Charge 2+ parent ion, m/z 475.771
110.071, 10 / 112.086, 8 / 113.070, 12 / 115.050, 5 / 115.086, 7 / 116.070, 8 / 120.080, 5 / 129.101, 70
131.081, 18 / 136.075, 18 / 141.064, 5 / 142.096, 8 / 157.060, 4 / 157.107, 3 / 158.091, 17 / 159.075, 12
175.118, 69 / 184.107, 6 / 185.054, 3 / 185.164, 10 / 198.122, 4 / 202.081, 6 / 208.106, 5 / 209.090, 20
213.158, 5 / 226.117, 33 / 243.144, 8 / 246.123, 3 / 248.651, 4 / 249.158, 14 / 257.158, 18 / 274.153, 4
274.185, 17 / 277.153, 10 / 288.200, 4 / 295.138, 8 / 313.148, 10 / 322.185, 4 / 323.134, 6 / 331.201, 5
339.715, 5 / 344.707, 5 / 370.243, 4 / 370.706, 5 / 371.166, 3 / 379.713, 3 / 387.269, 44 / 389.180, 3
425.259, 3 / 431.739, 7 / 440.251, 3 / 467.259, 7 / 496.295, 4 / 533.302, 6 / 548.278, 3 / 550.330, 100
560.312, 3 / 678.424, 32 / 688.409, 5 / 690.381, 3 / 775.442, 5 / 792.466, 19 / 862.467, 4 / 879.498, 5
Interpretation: ASNKYIVR, high
Monoisotopic mass: 949.5345 Da | Bond coverage: 7 of 7 | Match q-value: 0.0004 | Species: Streptomyces coelicolor
Annotated peaks: 175.118 y1; 274.185 y2; 387.269 y3; 550.330 y4; 678.424 y5; 339.715 y5++; 792.466 y6; 879.498 y7; 440.251 y7++; 159.075 b2; 157.107 y1-H2O; 158.091 y1-NH3; 257.158 y2-NH3; 370.243 y3-NH3; 533.302 y4-NH3; 331.201 y5-NH3++; 775.442 y6-NH3; 862.467 y7-NH3; 431.739 y7-NH3++; 141.064 b2-H2O; 379.713 b7-H2O++; 131.081 a2; 467.259 prec-NH3++; 185.164 IV-CO internal; 202.081 SN internal; 213.158 IV internal; 243.144 NK internal; 249.158 YI-CO internal; 277.153 YI internal; 112.086 Imm-R-NH3; 136.075 Imm-Y

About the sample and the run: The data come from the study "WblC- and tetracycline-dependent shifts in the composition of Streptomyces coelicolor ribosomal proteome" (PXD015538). organism=Streptomyces coelicolor A3(2). The sample: strain: A3(2); material: 70S ribosome fraction; genotype: wblC deletion mutant; treatment: tetracycline; dose: 0.25 µg/ml; time: 2 h. Protease for the digest: trypsin. Fragmentation by HCD; spectra measured on Q Exactive.